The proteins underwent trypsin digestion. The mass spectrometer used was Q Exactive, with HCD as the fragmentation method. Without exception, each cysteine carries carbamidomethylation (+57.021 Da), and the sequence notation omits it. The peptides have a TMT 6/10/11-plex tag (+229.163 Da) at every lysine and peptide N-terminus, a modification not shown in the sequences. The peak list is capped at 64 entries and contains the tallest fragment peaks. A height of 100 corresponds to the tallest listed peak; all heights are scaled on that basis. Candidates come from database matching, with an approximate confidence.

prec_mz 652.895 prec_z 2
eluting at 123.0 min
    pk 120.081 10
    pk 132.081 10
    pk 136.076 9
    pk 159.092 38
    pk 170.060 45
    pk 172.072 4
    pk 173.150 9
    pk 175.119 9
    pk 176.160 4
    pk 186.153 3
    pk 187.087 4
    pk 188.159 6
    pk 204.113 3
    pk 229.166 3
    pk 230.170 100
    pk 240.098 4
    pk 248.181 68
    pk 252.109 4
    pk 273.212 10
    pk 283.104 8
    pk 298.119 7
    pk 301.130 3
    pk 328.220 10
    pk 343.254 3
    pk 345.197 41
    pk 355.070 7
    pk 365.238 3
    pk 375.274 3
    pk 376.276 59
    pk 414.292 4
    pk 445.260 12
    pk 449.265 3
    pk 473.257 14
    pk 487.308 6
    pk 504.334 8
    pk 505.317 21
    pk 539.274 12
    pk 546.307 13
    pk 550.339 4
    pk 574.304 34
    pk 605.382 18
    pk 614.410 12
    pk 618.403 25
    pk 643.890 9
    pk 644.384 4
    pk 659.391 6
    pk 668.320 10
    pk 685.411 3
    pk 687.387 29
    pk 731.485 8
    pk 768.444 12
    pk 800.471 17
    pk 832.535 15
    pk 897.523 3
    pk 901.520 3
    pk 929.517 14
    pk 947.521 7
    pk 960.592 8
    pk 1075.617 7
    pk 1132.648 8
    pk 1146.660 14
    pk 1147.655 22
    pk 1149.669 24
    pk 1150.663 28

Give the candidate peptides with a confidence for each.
{"DQTILEK": "very strong"}

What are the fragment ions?
230.170 → tag ion
328.220 → int(TIL)
345.197 → b1
376.276 → y1
445.260 → a2
473.257 → b2
487.308 → y2-H2O
505.317 → y2
546.307 → a3
574.304 → b3
618.403 → y3
643.890 → prec-H2O(2+)
644.384 → prec-NH3(2+)
659.391 → a4
687.387 → b4
731.485 → y4
800.471 → b5
832.535 → y5
901.520 → a6
929.517 → b6
960.592 → y6

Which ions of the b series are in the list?
b1, b2, b3, b4, b5 and b6.

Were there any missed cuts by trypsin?
No missed cleavages.